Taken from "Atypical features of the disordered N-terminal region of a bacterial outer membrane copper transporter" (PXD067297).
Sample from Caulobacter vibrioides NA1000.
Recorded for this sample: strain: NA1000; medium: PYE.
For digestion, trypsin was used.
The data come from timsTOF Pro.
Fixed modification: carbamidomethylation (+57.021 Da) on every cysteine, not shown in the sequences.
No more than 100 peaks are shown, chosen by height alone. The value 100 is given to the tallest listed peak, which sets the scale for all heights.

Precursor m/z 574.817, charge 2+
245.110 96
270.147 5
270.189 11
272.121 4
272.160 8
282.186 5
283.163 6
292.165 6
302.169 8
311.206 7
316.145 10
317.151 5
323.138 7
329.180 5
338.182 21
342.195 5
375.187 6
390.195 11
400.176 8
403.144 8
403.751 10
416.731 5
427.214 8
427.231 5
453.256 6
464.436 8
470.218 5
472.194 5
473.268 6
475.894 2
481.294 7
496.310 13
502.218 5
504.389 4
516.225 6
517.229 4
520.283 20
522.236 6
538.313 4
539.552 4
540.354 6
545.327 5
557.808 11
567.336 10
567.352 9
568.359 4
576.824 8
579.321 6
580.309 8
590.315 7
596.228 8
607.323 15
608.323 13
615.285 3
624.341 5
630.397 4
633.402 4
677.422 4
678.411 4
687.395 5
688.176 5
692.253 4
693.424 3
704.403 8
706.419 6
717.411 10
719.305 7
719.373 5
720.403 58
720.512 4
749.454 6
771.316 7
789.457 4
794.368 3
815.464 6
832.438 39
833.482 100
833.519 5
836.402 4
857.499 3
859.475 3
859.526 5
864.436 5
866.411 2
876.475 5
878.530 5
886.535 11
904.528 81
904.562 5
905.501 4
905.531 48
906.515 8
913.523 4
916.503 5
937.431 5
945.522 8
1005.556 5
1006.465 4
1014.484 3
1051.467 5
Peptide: SIHPTAIIAPE
How sure: strong
Could also be: -
PTMs: none
Calculated mass: 1147.6237 Da
Intensity explained: 46%
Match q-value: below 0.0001
Source protein: Acyl-[acyl-carrier-protein]--UDP-N-acetylglucosamine O-acyltransferase (lpxA, B8GWR1)
Protein's organism: Caulobacter vibrioides
Observed mass: 1147.619 Da
Marked peaks:
m/z 833.482: b8
m/z 245.110: y2
m/z 904.528: b9
m/z 720.403: b7
m/z 905.531: b9 M+1
m/z 338.182: b3
m/z 607.323: b6
m/z 496.310: PTAII internal
m/z 316.145: y3
m/z 567.352: PTAIIA internal
m/z 579.321: a6
m/z 815.464: b8-H2O
m/z 317.151: y3 M+1
m/z 568.359: PTAIIA internal M+1